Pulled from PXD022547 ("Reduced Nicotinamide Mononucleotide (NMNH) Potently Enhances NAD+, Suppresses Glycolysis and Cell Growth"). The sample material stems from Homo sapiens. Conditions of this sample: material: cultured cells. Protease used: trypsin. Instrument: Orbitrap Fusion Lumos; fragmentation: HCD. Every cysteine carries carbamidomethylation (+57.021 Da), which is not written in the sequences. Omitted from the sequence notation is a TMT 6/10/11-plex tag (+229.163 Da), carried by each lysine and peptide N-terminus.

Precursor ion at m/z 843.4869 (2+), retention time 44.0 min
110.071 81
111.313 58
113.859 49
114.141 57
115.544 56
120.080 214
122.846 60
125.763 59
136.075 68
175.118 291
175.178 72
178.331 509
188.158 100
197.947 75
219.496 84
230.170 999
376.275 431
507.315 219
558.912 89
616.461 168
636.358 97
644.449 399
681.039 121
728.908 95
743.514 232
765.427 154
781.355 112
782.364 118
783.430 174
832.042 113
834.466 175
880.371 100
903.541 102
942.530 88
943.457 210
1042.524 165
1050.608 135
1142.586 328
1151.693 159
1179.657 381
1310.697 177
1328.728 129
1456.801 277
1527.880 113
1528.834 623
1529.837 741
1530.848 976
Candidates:
1) GKVCFEMK (firm, 99%)
Elemental formula: C67[13C]12H131N14[15N]3O18S2
Calculated monoisotopic mass: 1684.9613 Da
Bond coverage: 6 of 7
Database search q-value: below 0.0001
Protein's organism: Homo sapiens
Observed mass: 1684.959 Da
Fragment annotation: 120.08 (Imm-F), 230.17 (intact tag), 376.28 (y1+), 507.32 (y2+), 636.36 (y3+), 644.45 (b2+), 743.51 (b3+), 783.43 (y4+), 903.54 (b4+), 943.46 (y5+), 1042.52 (y6+), 1050.61 (b5+), 1179.66 (b6+), 1310.70 (b7+)